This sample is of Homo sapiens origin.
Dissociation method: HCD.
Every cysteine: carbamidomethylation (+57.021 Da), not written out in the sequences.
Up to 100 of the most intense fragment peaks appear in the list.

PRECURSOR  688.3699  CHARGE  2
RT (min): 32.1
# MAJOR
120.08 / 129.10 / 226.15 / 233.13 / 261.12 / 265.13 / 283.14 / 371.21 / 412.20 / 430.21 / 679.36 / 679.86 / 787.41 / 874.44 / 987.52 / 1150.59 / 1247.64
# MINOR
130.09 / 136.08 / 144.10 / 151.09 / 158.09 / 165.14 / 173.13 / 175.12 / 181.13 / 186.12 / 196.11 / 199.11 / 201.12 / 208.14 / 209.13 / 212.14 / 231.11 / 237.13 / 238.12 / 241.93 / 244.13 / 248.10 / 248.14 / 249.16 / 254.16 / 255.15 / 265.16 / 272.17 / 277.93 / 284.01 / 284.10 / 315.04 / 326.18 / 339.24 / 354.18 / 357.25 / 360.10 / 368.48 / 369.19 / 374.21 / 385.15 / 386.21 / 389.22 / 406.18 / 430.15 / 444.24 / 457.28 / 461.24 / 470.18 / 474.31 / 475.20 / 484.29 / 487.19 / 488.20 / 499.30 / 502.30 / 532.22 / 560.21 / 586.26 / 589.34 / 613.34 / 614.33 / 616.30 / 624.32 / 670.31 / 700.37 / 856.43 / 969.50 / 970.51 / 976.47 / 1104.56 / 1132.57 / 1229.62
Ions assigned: 136.08 -> immonium Y; 158.09 -> y1-NH3; 173.13 -> internal IS-CO; 175.12 -> y1; 201.12 -> internal IS; 208.14 -> b2-H2O; 209.13 -> b2-NH3; 226.15 -> b2; 233.13 -> internal PY-CO; 254.16 -> y2-H2O; 255.15 -> y2-NH3; 261.12 -> internal PY; 272.17 -> y2; 369.19 -> y3-NH3; 371.21 -> b3-H2O; 374.21 -> internal PYI; 386.21 -> y3; 389.22 -> b3; 461.24 -> internal PYIS; 474.31 -> a4; 484.29 -> b4-H2O; 499.30 -> y4; 502.30 -> b4; 589.34 -> b5; 613.34 -> y5; 624.32 -> y11²⁺; 679.36 -> parent-H2O²⁺; 679.86 -> parent-NH3²⁺; 700.37 -> y6; 787.41 -> y7; 856.43 -> y8-H2O; 874.44 -> y8; 987.52 -> y9; 1104.56 -> b10; 1132.57 -> y10-H2O; 1150.59 -> y10; 1229.62 -> y11-H2O; 1247.64 -> y11
Top hit: KPYISSSNLNPR
Confidence in the match: 99%
Mods: none
Theoretical neutral mass: 1374.7256 Da
Mass error: -0.2 ppm
Matched intensity: 55%
Bonds covered: 11 of 11
From protein: Pregnancy-specific beta-1-glycoprotein 9 (PSG9, Q00887)
Position in protein: 148-159
Measured neutral mass: 1374.725 Da
Residues whose order the peaks leave open: none